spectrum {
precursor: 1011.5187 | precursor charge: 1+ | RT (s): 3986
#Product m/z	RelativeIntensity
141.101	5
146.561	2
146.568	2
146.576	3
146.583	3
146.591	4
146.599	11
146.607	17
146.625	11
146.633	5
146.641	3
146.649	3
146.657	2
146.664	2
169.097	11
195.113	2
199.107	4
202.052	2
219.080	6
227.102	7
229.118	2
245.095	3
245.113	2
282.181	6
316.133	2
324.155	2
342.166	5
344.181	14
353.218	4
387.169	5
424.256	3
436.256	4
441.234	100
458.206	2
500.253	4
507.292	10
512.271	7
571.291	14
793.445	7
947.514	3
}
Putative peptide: AM[Oxidation]PALAPPEV
Confidence: 0.99
Modified residues: oxidation on M2
Molecular formula: C45H74N10O14S
Calculated mass: 1010.5107 Da
Mass error: +0.7 ppm
Matched intensity: 72%
Bond coverage: 6 of 9
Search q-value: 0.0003
Source protein: GTP-binding nuclear protein Ran (RAN, P62826)
Location: 178-187
Taxon: Homo sapiens
Precursor neutral mass: 1010.511 Da
Residues whose order the peaks leave open: A1-M2, P8-V10
Peak assignments: y3 at 344.181; y4 at 441.234; y5 at 512.271; y8 at 793.445; b2 at 219.080; b3 at 316.133; b4 at 387.169; b5 at 500.253; b6 at 571.291; y2-H2O at 229.118; b5-CH4SO at 436.256; b6-CH4SO at 507.292; prec-CH4SO at 947.514; internal PA-CO at 141.101; internal PA at 169.097; internal PP at 195.113; internal PE-CO at 199.107; internal PE at 227.102; internal M[Oxidation]P at 245.095; internal PAL at 282.181; internal PPE at 324.155; internal PALA at 353.218

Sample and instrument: This one is from Homo sapiens. Recorded for this sample: run type: fraction series; strain: SK-N-MC expressing HLA-A*02:01; material: cells; health: Ewing sarcoma; treatment: untreated; extract: HLA class I peptides (bb7.2 immunoprecipitation); fraction: 1. Note that the peptides were measured with no protease digestion. Data acquired on Orbitrap Fusion.